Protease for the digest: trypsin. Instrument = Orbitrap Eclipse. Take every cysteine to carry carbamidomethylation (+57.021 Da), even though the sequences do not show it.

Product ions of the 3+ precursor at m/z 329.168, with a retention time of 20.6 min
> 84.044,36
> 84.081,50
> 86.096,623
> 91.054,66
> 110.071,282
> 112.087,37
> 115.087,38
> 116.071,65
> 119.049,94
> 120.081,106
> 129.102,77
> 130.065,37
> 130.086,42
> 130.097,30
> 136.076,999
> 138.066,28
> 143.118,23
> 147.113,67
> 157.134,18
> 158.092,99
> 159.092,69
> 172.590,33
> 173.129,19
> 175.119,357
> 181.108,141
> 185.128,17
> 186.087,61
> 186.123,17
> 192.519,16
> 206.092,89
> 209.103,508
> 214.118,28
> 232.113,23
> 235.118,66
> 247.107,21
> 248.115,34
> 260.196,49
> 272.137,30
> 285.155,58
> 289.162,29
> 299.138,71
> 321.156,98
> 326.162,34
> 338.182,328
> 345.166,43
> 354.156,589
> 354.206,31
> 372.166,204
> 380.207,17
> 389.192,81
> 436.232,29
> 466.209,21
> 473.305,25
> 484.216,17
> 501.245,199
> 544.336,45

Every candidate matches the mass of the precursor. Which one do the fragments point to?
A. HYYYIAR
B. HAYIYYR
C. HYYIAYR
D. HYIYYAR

Select B (HAYIYYR). Looking at matched b and y ions, we get 1 for A, 5 for B, 2 for C and 1 for D.

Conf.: secure, 99%
Peaks accounted for:
86.10,imm L/I
110.07,imm H
112.09,imm R-17
136.08,imm Y
158.09,y1-17
175.12,y1
181.11,a2
209.10,b2
321.16,y2-17
338.18,y2
354.16,b3-18
372.17,b3
484.22,y3-17
501.25,y3